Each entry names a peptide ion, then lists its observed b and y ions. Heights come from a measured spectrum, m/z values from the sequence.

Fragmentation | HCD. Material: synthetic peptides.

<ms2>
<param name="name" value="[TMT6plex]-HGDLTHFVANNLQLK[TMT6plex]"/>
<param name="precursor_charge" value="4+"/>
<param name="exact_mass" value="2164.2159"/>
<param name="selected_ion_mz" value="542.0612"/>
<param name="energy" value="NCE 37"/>
<mass_to_charge>245.184 270.142 297.494 326.684 346.517 367.229 376.276 377.208 379.540 403.219 441.233 445.738 479.247 489.360 519.272 539.278 542.989 568.806 604.325 617.418 652.362 661.346 718.368 730.502 753.409 774.910 890.468 1037.537 1136.605</mass_to_charge>
<rel_int>2 3 1 1 6 4 77 1 3 3 3 73 2 100 74 14 1 53 40 59 7 45 43 1 22 6 12 4 3</rel_int>
<label>"y2++" "b3++" "b6+++" "b4++" "b7+++" "b1" "y1" "b5++" "b8+++" "b9+++" "b10+++" "b6++" "b11+++" "y2" "b7++" "b3" "y12+++" "b8++" "b9++" "y3" "b4" "b10++" "b11++" "y4" "b5" "b12++" "b6" "b7" "b8"</label>
</ms2>

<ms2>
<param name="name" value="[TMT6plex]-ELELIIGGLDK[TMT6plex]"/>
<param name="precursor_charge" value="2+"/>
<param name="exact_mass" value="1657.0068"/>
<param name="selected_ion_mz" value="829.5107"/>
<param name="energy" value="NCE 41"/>
<mass_to_charge>359.213 376.276 472.297 491.303 601.339 604.387 661.408 714.424 718.430 827.508 831.514 940.592 944.598 997.613 1054.635 1057.682 1186.724 1282.746 1299.808</mass_to_charge>
<rel_int>55 60 28 12 100 4 9 68 30 30 19 7 7 3 2 4 2 2 1</rel_int>
<label>"b1" "y1" "b2" "y2" "b3" "y3" "y4" "b4" "y5" "b5" "y6" "b6" "y7" "b7" "b8" "y8" "y9" "b10" "y10"</label>
</ms2>

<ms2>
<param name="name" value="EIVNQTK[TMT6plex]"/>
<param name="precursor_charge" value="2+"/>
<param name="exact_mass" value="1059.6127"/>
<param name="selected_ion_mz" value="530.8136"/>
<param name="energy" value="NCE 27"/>
<mass_to_charge>243.134 342.202 360.216 376.276 409.750 456.245 477.323 584.304 605.382 685.352 719.425 818.493</mass_to_charge>
<rel_int>63 16 32 53 34 8 100 9 44 4 80 23</rel_int>
<label>"b2" "b3" "y4++" "y1" "y5++" "b4" "y2" "b5" "y3" "b6" "y4" "y5"</label>
</ms2>

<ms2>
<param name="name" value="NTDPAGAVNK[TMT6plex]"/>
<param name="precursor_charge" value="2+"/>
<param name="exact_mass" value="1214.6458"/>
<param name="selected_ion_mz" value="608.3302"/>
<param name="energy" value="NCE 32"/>
<mass_to_charge>216.098 331.125 376.276 428.178 443.271 490.319 500.785 589.387 627.273 660.424 717.446 726.342 788.483 885.536 1000.562</mass_to_charge>
<rel_int>42 12 19 7 100 63 5 55 12 19 57 5 18 67 11</rel_int>
<label>"b2" "b3" "y1" "b4" "y7++" "y2" "y8++" "y3" "b7" "y4" "y5" "b8" "y6" "y7" "y8"</label>
</ms2>